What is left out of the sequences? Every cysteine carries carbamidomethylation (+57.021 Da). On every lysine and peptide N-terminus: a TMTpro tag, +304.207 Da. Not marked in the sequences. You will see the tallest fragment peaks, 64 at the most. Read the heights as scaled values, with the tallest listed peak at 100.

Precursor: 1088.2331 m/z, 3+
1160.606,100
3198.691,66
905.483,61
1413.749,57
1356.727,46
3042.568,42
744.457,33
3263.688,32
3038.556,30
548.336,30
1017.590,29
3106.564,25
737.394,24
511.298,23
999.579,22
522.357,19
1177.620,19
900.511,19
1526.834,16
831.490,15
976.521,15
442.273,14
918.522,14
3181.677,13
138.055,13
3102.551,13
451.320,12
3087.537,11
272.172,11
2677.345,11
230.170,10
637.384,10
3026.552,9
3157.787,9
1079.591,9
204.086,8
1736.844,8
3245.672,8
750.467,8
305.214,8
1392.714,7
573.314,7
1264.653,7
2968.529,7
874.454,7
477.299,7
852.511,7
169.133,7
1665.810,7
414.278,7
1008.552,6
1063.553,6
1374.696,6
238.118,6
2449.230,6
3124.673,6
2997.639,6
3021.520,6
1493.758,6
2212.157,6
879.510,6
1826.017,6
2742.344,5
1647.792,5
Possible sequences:
#1 ATAPVSSVCSQTNGALGPVPSAPAPEPAAPR picked at isotope +1, 90%
Calculated mass: 3260.6784 Da; Bonds covered: 20 of 30; Residues whose order the peaks leave open: A1-T2, P4-V5, N13-A15, P18-V19, P23-A24, P25-E26, P27-A29, P30-R31
Peak annotations: y2+ 272.172, y5+ 511.298, y7+ 737.394, y9+ 905.483, y10+ 976.521, y11+ 1063.553, y12+ 1160.606, y14+ 1356.727, y15+ 1413.749, y16+ 1526.834, b2+ 477.299, b3+ 548.336, b5+ 744.457, b6+ 831.490, b7+ 918.522, b8+ 1017.590, b9+ 1177.620, b10+ 1264.653, b11+ 1392.714, b12+ 1493.758, b7-H2O+ 900.511, b8-H2O+ 999.579, b11-H2O+ 1374.696, b14-NH3+ 1647.792, cleaved tag 305.214

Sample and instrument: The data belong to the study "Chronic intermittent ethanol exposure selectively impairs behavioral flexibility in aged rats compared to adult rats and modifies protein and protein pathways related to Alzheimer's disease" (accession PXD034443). The sample was obtained from Rattus norvegicus. Recorded for this sample: material: hippocampus; time: young adult (8 weeks old at start); tmt mix: ethanol gavage and water gavage rats; fraction: 19. For digestion, trypsin was used. These spectra were measured on Q Exactive HF.